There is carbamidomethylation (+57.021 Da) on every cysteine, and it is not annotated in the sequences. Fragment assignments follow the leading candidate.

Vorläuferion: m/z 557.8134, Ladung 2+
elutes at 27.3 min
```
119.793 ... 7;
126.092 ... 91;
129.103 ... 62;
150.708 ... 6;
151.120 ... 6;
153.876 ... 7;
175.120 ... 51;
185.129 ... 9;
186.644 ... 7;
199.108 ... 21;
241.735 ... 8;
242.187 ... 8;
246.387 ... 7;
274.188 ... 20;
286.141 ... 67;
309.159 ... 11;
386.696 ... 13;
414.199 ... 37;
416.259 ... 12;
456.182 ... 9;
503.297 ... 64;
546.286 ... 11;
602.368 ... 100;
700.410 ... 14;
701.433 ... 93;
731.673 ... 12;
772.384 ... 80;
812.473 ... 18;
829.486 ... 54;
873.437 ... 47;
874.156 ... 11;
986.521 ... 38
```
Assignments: 175.12 -> y1 +R | 274.19 -> y2 +V | 503.30 -> y4 +TQ | 602.37 -> y5 +V | 701.43 -> y6 +V | 829.49 -> y7 +Q | 286.14 -> b2 +(+42.01)-DK | 414.20 -> b3 +Q | 812.47 -> y7-NH3
Candidates:
1) (+42.01)-DKQVVTQVR (confidence 90%)
Formula: C47H83N15O16 | Theoretical neutral mass: 1113.6142 Da | Mass error: -1.8 ppm | Intensity explained: 50% | Bond coverage: 6 of 8 | Protein match: Cathepsin O (CTSO, P43234) | Residues: 116-124 | Protein's organism: Homo sapiens | Measured neutral mass: 1113.612 Da | Order taken from the database: D1-K2, T6-Q7

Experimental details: Biological source: Homo sapiens. Proteolysis: trypsin. The fragments were produced by HCD.